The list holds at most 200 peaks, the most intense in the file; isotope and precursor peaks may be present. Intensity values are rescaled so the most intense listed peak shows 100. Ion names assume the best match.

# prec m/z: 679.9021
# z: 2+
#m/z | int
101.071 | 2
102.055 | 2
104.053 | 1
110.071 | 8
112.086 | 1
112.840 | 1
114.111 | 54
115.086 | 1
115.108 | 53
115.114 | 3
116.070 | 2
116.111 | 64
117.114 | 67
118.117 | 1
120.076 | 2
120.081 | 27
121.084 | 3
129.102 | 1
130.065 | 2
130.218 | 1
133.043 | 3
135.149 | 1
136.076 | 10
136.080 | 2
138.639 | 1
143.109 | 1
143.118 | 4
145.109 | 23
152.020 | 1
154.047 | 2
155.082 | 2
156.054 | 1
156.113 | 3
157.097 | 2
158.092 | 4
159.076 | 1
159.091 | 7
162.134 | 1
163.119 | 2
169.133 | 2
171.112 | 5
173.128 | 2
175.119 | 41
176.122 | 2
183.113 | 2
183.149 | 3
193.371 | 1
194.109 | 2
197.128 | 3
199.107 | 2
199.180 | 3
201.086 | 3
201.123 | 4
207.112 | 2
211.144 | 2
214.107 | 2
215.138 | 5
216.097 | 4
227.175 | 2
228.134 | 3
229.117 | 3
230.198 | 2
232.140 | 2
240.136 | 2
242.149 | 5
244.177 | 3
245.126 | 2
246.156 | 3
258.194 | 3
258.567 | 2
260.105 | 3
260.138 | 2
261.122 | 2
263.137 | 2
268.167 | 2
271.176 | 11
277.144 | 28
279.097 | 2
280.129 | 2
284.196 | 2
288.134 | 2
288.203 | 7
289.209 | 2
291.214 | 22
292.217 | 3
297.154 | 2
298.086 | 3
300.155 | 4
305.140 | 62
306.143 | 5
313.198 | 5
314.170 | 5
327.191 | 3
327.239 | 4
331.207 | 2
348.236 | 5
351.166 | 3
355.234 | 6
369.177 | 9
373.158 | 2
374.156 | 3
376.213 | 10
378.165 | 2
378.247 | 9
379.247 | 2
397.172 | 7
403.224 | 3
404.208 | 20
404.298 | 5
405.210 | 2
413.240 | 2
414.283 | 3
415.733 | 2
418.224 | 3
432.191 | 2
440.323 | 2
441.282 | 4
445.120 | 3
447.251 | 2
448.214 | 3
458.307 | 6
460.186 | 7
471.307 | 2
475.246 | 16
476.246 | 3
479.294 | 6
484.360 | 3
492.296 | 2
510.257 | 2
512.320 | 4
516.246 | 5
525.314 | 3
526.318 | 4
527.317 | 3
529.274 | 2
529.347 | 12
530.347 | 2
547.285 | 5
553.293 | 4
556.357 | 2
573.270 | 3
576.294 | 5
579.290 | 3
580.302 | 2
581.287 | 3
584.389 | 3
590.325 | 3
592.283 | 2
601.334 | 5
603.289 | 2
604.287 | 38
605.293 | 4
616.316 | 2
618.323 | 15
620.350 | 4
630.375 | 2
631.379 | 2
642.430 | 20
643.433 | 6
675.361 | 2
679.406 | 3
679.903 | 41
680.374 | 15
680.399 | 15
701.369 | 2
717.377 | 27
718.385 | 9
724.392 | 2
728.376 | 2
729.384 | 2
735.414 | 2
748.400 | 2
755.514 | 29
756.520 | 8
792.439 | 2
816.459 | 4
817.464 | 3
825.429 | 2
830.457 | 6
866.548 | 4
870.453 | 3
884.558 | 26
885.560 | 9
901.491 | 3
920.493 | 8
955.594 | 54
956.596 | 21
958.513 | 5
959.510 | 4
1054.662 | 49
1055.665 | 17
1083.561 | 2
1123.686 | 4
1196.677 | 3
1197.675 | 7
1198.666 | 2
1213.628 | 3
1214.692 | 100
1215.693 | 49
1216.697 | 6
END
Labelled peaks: y(1) +R at 175.119 | y(2) +I at 288.203 | y(4) +GL at 458.307 | y(5) +A at 529.347 | y(6) +I at 642.430 | y(7) +I at 755.514 | y(8) +E at 884.558 | y(9) +A at 955.594 | y(10) +V at 1054.662 | b(1) +[+144.1021]-C[+57.0215] at 305.140 | b(2) +V at 404.208 | b(3) +A at 475.246 | b(4) +E at 604.287 | b(5) +I at 717.377 | b(6) +I at 830.457 | b(7) +A at 901.491 | b(8) +G at 958.513 | y(1)-NH3 at 158.092 | y(2)-NH3 at 271.176 | y(4)-NH3 at 441.282 | y(5)-NH3 at 512.320 | y(8)-H2O at 866.548 | a(1) at 277.144 | a(2) at 376.213 | a(3) at 447.251 | a(4) at 576.294 | p(2+) at 679.903 | VA-CO internal at 143.118 | VA internal at 171.112 | II-CO internal at 199.180 | AE internal at 201.086 | II internal at 227.175 | IAG internal at 242.149 | GLI internal at 284.196 | VAE internal at 300.155 | AEI internal at 314.170 | IIAG internal at 355.234 | VAEI internal at 413.240 | E immonium at 102.055 | R-NH3 immonium at 112.086 | C(cam) immonium at 133.043 | whole tag at 145.109 | reporter at 114.111 | reporter at 115.108 | reporter at 115.114 | reporter at 116.111 | reporter at 117.114 | reporter 13C at 118.117 | y(1) 13C at 176.122 | y(2) 13C at 289.209 | b(1) 13C at 306.143 | b(2) 13C at 405.210 | b(3) 13C at 476.246 | y(5) 13C at 530.347 | b(4) 13C at 605.293 | y(6) 13C at 643.433 | p(2+) 13C at 680.399 | b(5) 13C at 718.385 | y(7) 13C at 756.520 | y(8) 13C at 885.560 | y(9) 13C at 956.596 | b(8) 13C at 959.510 | y(10) 13C at 1055.665
Putative peptide: [+144.1021]-C[+57.0215]VAEIIAGLIR (0.99)
PTMs: an iTRAQ 4-plex tag on the N-terminus and carbamidomethylation on C1
Formula: C57[13C]3H107N16[15N]O16S
Theoretical neutral mass: 1357.7873 Da
Precursor mass error: +1.7 ppm
Protein match: Proteasome activator complex subunit 4 (Psme4, Q5SSW2)
Protein positions: 1378-1388
Species: Mus musculus
Residues whose order the peaks leave open: none

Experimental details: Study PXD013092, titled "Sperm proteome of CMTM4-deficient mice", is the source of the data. Organism: Mus musculus. Sample details: material: sperm; itraq mix: Cmtm4 knockout and wild type. Digested with trypsin. Measurements were performed with Q Exactive as the instrument.